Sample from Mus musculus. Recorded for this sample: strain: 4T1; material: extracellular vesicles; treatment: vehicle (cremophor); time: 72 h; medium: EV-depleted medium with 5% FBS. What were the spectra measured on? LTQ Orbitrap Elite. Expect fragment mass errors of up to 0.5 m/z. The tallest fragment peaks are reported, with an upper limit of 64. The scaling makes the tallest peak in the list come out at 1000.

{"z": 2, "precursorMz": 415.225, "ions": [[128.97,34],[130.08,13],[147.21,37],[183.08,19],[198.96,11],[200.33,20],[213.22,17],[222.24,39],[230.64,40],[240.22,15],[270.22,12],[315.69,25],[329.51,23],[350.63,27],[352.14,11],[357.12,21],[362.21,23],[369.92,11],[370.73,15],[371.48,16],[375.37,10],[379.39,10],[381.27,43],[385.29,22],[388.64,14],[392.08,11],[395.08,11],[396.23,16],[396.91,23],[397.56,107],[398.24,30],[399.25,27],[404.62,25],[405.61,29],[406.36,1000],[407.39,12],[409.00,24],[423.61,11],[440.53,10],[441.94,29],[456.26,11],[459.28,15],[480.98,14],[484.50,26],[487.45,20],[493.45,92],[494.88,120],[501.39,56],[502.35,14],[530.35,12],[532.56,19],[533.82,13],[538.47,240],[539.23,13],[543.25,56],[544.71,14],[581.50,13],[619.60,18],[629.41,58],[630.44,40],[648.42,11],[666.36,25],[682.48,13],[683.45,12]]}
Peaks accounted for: 147.21: y1, 406.36: parent-H2O^2+, 629.41: y7
Rank 1: [Acetyl]-SAPATGGVK
Certainty: 50%
Other possibilities: none found
Observed mass: 828.435 Da